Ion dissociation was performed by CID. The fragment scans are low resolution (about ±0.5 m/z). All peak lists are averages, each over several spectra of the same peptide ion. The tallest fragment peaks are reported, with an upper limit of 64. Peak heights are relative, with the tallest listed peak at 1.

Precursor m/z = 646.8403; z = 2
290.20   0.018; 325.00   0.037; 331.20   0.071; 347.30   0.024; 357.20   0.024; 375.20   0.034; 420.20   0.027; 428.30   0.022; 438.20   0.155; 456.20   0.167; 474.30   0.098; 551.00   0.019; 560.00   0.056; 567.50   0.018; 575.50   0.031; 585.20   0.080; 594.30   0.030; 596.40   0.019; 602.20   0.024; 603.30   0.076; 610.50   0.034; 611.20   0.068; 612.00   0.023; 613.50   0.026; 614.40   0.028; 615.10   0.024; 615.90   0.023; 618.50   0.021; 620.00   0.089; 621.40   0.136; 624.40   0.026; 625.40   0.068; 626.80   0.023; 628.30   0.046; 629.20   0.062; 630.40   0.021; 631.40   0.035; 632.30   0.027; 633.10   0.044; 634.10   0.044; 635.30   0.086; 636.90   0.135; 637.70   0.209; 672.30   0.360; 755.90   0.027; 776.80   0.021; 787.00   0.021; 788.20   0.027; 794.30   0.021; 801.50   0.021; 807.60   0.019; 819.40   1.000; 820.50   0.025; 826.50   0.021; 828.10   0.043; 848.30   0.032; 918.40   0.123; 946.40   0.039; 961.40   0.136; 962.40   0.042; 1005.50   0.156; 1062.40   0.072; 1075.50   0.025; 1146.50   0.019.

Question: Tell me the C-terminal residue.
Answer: Lysine (K)

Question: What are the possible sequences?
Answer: SSLSVFPDIEAK (very high)

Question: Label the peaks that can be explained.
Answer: b4-H2O at 357.20, b4 at 375.20, b5-H2O at 456.20, b5 at 474.30, b6 at 621.40, p-H2O(2+) at 637.70, y6 at 672.30, y7-H2O at 801.50, y7 at 819.40, y7 M+1 at 820.50, y8 at 918.40, b9 at 946.40, y9 at 1005.50, b10 at 1075.50, b11 at 1146.50

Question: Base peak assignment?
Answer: m/z 819.40 corresponds to y7, i.e. the last 7 residues (FPDIEAK), charge 1+.

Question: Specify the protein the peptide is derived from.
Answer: Decaprenyl-diphosphate synthase subunit 2 (dlp1, O13851), residues 271 to 282.

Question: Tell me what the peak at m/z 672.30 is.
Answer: The ion y6 gives the peak at m/z 672.30; it corresponds to the last 6 residues (PDIEAK), charge 1+.